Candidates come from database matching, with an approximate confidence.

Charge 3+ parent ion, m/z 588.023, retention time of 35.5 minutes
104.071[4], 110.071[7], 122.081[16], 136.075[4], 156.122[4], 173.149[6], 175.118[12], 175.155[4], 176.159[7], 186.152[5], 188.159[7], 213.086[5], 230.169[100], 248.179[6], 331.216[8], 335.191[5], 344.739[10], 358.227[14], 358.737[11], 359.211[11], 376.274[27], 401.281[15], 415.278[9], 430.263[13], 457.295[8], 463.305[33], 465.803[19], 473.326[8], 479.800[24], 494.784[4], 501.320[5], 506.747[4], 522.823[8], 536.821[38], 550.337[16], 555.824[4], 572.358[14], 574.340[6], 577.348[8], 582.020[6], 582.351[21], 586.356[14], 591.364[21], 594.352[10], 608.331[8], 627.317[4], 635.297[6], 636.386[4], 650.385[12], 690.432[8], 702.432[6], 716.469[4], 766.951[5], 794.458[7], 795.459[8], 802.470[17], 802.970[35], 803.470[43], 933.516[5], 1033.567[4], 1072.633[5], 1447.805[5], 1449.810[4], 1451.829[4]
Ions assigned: 376.274 is y1 +K[TMT6plex], 463.305 is y2 +S, 591.364 is y3 +Q, 690.432 is y4 +V, 933.516 is y6 +EN, 702.432 is y8++ +K[TMT6plex]I, 359.211 is b1 +[TMT6plex]-E, 716.469 is b2 +K[TMT6plex], 358.737 is b2++, 415.278 is b3++ +I, 479.800 is b4++ +E, 1072.633 is b5 +N, 536.821 is b5++, 586.356 is b6++ +V, 650.385 is b7++ +Q, 574.340 is y3-NH3, 577.348 is b6-H2O++, 331.216 is a1, 582.020 is precursor-H2O+++, 582.351 is precursor-NH3+++, 230.169 is tag ion
ID: [TMT6plex]-EK[TMT6plex]IENVQSK[TMT6plex]
Probability: 99%
Not ruled out: none
Modifications: a TMT 6/10/11-plex tag on the N-terminus, a TMT 6/10/11-plex tag on K2 and a TMT 6/10/11-plex tag on K9; Elemental formula: C69[13C]12H139N16[15N]3O23; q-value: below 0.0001; Source protein: FRY like transcription coactivator (Fryl, F8VQ05); Protein positions: 2043-2051; Organism: Mus musculus; Order not fixed by the main ion series: none

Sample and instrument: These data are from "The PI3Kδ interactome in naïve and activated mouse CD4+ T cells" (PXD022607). The sample comes from Mus musculus. Recorded for this sample: material: CD4+ T cell blasts; extract: streptavidin affinity purification; mixed: p110δ-AviTag vs control pull-down, unstimulated vs TCR-stimulated. Proteins were digested with trypsin. These are HCD spectra acquired on Q Exactive Plus.